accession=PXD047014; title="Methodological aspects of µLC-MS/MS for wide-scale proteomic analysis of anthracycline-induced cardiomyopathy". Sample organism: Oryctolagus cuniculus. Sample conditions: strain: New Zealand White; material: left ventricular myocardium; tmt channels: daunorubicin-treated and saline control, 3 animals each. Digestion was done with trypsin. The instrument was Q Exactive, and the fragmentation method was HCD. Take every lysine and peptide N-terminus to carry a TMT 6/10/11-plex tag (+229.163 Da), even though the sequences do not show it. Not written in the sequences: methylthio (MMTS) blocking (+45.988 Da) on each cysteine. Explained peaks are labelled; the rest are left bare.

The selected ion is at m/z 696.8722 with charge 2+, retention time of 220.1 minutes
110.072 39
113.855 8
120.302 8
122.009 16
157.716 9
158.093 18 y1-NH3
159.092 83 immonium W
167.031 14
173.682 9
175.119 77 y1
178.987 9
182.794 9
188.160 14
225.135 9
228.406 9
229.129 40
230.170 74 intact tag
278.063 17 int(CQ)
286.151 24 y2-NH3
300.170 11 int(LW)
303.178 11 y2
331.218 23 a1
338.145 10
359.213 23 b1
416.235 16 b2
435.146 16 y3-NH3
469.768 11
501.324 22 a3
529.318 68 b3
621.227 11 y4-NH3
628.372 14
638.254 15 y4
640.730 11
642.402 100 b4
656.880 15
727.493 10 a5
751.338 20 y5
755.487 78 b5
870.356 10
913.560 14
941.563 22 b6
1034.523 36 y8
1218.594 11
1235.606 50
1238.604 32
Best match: EGLLLWCQR
Assignment confidence: firm, 99%
Calculated monoisotopic mass: 1391.7257 Da; Bonds covered: 8 of 8; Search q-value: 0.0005; Measured neutral mass: 1391.730 Da; Residues whose order the peaks leave open: none